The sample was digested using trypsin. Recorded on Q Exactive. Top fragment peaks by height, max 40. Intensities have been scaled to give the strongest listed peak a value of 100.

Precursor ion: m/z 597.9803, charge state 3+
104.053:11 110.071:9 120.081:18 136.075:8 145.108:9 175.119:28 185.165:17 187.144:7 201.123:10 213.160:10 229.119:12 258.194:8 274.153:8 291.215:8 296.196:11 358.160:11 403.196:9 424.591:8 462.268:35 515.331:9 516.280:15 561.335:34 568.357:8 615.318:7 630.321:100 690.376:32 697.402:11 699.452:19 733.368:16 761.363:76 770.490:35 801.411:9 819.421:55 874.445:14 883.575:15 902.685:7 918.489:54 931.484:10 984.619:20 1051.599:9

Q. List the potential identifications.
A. (itraq4)-EELNMIVEEVSSIR, probability 99%

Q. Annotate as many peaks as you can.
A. 175.119 is y1, 462.268 is y4, 561.335 is y5, 690.376 is y6, 819.421 is y7, 918.489 is y8, 274.153 is b1, 403.196 is b2, 516.280 is b3, 630.321 is b4, 761.363 is b5, 874.445 is b6, 801.411 is y7-H2O, 733.368 is a5, 185.165 is IV-CO internal, 201.123 is SI internal, 213.160 is IV internal, 229.119 is VE internal, 358.160 is VEE internal, 104.053 is imm(M), 145.108 is intact tag